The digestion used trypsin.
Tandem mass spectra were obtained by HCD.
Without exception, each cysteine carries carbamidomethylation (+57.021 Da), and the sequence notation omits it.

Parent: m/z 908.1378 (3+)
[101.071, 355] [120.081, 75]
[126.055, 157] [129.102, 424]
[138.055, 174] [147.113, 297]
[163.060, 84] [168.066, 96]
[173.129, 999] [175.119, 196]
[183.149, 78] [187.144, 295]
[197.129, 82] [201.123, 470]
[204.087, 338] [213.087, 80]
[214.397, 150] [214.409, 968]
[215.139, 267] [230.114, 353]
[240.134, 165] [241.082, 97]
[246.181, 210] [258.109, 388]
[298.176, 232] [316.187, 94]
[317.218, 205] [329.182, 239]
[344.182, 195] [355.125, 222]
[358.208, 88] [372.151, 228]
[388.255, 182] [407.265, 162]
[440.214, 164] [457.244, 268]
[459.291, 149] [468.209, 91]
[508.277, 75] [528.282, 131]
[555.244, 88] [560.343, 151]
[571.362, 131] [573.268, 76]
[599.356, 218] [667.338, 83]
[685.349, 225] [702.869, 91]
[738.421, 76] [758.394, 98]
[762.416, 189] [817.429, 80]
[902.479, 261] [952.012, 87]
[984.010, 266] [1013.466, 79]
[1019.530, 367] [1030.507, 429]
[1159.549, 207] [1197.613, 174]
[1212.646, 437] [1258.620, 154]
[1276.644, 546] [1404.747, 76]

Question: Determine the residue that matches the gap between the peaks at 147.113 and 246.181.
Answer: The step is 99.068; valine (V) has residue mass 99.068 and matches it.

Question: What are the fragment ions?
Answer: 147.113 y1; 246.181 y2; 317.218 y3; 388.255 y4; 459.291 y5; 560.343 y6; 1276.644 y12; 1404.747 y13; 702.869 y13++; 817.429 y15++; 902.479 y17++; 984.010 y18++; 1019.530 y19++; 1197.613 y22++; 201.123 b2; 329.182 b3; 685.349 b6; 129.102 y1-H2O; 1212.646 y12-CH4SO; 758.394 y14-NH3++; 952.012 y18-CH4SO++; 440.214 b4-H2O; 555.244 b5-NH3; 667.338 b6-H2O; 173.129 a2; 187.144 int LT-CO; 197.129 int LT-H2O; 215.139 int LT; 230.114 int TQ; 258.109 int QE; 344.182 int EIT; 358.208 int TQK; 372.151 int QEN; 101.071 Q immonium

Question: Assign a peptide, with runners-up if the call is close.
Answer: SLQENIAYGLTQKPTM[Oxidation]EEITAAAVK, 99%

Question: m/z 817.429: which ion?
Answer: m/z 817.429 = y15++; the last 15 residues (TQKPTMEEITAAAVK), charge 2+.